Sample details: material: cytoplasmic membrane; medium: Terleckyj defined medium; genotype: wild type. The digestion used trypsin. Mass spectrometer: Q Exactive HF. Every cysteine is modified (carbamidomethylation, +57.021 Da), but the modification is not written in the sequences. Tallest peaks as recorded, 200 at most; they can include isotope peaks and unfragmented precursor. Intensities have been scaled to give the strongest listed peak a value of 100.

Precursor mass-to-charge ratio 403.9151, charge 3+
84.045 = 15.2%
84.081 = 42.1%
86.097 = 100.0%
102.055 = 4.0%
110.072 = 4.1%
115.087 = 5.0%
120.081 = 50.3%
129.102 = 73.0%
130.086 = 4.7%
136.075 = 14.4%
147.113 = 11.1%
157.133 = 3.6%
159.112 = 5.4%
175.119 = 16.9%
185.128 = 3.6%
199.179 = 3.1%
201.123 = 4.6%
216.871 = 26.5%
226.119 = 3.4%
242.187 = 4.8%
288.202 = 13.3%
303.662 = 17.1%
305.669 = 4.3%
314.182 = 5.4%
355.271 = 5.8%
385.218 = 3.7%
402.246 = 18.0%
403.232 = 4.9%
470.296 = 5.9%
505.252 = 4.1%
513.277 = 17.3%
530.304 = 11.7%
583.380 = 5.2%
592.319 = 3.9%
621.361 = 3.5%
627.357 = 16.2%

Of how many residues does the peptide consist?
Its length is 10 residues.

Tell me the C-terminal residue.
The residue is arginine (R).

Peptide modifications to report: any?
No reportable modification.

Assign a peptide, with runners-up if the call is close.
LKLIDPQNIR, 98%

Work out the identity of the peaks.
| m/z | ion |
|---|---|
| 84.045 | immonium Q-NH3 |
| 84.081 | immonium K-NH3 |
| 86.097 | immonium L/I |
| 175.119 | y1 |
| 226.119 | internal PQ |
| 242.187 | b2 |
| 288.202 | y2 |
| 305.669 | y5-NH3^2+ |
| 314.182 | y5^2+ |
| 355.271 | b3 |
| 385.218 | y3-NH3 |
| 402.246 | y3 |
| 470.296 | internal KLID |
| 513.277 | y4-NH3 |
| 530.304 | y4 |
| 583.380 | b5 |
| 627.357 | y5 |

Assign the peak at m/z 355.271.
Assignment for m/z 355.271: b3, i.e. the first 3 residues (LKL), charge 1+.

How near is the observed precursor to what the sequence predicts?
Computed m/z 403.9153, giving -0.5 ppm error.